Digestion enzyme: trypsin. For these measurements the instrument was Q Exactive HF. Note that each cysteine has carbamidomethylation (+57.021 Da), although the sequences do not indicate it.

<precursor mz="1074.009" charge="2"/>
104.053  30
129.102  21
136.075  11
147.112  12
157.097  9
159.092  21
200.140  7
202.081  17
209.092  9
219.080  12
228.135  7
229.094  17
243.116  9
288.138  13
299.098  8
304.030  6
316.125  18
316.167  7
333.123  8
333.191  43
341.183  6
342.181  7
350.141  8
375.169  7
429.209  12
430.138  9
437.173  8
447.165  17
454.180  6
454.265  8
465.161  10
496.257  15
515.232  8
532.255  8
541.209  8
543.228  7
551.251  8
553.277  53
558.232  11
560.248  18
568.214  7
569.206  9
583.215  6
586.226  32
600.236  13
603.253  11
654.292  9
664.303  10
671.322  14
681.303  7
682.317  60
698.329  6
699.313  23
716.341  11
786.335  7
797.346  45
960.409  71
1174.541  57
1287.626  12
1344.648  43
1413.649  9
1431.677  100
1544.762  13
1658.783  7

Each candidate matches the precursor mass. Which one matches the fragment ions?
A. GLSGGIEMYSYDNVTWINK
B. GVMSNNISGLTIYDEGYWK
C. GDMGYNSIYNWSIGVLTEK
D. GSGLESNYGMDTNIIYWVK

B. Matched b and y ions stand at 1 for A, 17 for B, 1 for C and 2 for D.

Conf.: 0.99
Fragment annotation:
104.053	imm(M)
129.102	a2
136.075	imm(Y)
147.112	y1
157.097	b2
159.092	imm(W)
200.140	internal-NI-CO
202.081	internal-SN
219.080	internal-MS
228.135	internal-NI
229.094	internal-NN
288.138	b3
316.125	internal-SNN
316.167	y2-NH3
333.123	internal-MSN
333.191	y2
375.169	b4
429.209	internal-SNNI
447.165	internal-MSNN
465.161	internal-YDEG
496.257	y3
553.277	y4
586.226	b6-NH3
603.253	b6
664.303	y5-H2O
682.317	y5
698.329	b7-H2O
699.313	b7-NH3
716.341	b7
797.346	y6
960.409	y7
1174.541	y9
1287.626	y10
1344.648	y11
1431.677	y12
1544.762	y13